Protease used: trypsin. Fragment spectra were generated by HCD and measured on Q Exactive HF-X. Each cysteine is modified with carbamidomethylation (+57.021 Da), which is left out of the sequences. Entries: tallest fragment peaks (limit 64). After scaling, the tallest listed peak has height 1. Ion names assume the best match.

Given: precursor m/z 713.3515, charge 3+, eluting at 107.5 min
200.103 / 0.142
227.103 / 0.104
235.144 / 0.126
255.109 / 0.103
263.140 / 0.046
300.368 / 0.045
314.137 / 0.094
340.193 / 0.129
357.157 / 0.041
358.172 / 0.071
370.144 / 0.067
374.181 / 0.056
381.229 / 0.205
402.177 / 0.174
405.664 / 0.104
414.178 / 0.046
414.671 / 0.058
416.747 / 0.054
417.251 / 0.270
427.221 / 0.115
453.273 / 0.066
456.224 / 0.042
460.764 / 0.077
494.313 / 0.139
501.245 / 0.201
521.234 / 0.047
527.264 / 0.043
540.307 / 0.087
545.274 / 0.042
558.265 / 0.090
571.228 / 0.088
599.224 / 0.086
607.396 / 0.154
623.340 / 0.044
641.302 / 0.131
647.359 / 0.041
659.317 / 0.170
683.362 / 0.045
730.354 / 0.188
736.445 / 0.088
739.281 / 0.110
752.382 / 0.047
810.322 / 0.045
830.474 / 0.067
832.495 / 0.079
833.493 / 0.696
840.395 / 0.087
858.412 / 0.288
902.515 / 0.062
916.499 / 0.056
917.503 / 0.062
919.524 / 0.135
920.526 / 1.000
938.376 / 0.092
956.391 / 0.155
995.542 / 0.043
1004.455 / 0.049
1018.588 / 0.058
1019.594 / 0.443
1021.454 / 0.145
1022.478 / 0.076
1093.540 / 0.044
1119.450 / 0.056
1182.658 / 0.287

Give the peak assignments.
y3+ 381.229; y4+ 494.313; y5+ 607.396; y6+ 736.445; y7+ 833.493; y7++ 417.251; y8+ 920.526; y8++ 460.764; y9+ 1019.594; y10+ 1182.658; b5+ 599.224; b9+ 956.391; b10+ 1119.450; y8-H2O+ 902.515; b3-H3PO4+ 255.109; b4-H3PO4+ 402.177; b5-H3PO4+ 501.245; b6-H3PO4+ 558.265; b7-H3PO4+ 659.317; b7-H2O+ 739.281; b8-H3PO4+ 730.354; b8-H2O+ 810.322; b9-H3PO4+ 858.412; b9-H2O+ 938.376; a5+ 571.228; int AQ 200.103; int PE 227.103; int YV-CO 235.144; int YV 263.140; int SPE 314.137; int GTAQ 358.172; int SPEL 427.221; int PELL 453.273; int PELLTE 683.362

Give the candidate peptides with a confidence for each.
ANS(ph)FVGTAQYVSPELLTEK(+4) [very high, 99%]

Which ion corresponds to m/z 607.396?
The ion y5+ gives the peak at m/z 607.396; it corresponds to the last 5 residues (LLTEK), charge 1+.

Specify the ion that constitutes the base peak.
m/z 920.526: y8+, the last 8 residues (SPELLTEK), charge 1+.

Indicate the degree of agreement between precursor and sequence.
Theory gives m/z 713.3500; the error is then +2.1 ppm.

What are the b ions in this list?
b5, b9 and b10.